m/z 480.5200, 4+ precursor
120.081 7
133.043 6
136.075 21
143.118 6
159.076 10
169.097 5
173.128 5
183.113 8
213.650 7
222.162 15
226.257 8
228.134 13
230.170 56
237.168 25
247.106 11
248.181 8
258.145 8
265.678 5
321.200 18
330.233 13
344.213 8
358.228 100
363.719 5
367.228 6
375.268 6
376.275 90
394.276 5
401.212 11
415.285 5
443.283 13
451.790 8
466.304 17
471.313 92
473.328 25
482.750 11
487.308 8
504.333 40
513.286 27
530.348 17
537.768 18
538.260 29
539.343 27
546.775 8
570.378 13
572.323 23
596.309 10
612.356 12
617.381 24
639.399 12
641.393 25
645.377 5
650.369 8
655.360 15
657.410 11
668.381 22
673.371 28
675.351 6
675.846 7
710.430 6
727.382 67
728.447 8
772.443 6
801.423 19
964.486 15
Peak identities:
* 376.275 = y1+ +K[+229.1629]
* 504.333 = y2+ +Q
* 641.393 = y3+ +H
* 321.200 = y3++
* 801.423 = y4+ +C[+57.0215]
* 401.212 = y4++
* 964.486 = y5+ +Y
* 482.750 = y5++
* 546.775 = y6++ +Q
* 596.309 = y7++ +V
* 675.351 = y9++ +SA
* 358.228 = b1+ +[+229.1629]-Q
* 471.313 = b2+ +I
* 570.378 = b3+ +V
* 657.410 = b4+ +S
* 728.447 = b5+ +A
* 487.308 = y2-NH3+
* 538.260 = y6-NH3++
* 639.399 = b4-H2O+
* 710.430 = b5-H2O+
* 330.233 = a1+
* 159.076 = internal-SA
* 228.134 = internal-VQ
* 258.145 = internal-VSA
* 133.043 = immonium C(cam)
* 136.075 = immonium Y
* 230.170 = tag ion
Candidates:
* [+229.1629]-QIVSAVQYC[+57.0215]HQK[+229.1629] (0.99)
Formula: C79[13C]8H141N21[15N]2O23S
Calculated mass: 1918.0500 Da
Mass error: +0.4 ppm
Cleavages seen: 11 of 11
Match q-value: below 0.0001
Measured neutral mass: 1918.051 Da

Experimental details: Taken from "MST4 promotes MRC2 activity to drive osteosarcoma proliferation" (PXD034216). Source species: Homo sapiens. Sample details: strain: SaOS-2; material: osteosarcoma cells; tmt mix: MST4 overexpression and empty vector control, three replicates each. enzyme=trypsin. The fragmentation method was HCD, and the measurements were made on Orbitrap Fusion.